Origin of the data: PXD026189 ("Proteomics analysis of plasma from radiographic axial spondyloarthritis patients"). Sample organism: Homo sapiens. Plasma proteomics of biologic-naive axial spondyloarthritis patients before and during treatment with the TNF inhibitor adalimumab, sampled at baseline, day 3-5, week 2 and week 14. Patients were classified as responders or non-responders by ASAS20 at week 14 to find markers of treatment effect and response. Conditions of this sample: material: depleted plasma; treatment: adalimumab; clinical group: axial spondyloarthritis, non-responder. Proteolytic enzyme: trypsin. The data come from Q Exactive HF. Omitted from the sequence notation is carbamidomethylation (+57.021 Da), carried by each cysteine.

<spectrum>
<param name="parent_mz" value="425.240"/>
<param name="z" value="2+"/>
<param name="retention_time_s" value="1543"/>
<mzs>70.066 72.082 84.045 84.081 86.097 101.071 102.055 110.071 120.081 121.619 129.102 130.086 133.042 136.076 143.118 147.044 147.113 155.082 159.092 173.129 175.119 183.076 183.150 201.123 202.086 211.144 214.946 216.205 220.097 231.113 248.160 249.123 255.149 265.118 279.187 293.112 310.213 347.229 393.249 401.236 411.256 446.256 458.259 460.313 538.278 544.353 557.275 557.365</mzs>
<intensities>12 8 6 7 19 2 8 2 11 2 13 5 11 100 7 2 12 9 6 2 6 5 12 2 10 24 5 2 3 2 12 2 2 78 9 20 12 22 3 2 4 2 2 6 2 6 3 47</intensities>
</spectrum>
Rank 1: YEPIVTK [0.99]
PTMs: none | Share of listed intensity explained: 80% | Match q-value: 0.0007 | Protein's organism: Homo sapiens | Observed mass: 848.465 Da | Order taken from the database: Y1-E2
Matched peaks:
Imm-P: 70.066
Imm-V: 72.082
Imm-E-H2O: 84.045
Imm-K-NH3: 84.081
Imm-L/I: 86.097
Imm-E: 102.055
y1-H2O: 129.102
y1-NH3: 130.086
Imm-Y: 136.076
y1: 147.113
internal VT-CO: 173.129
internal PI-CO: 183.150
internal VT: 201.123
internal PI: 211.144
y2: 248.160
a2: 265.118
y5^2: 279.187
b2: 293.112
internal PIV: 310.213
y3: 347.229
y4: 460.313
y5: 557.365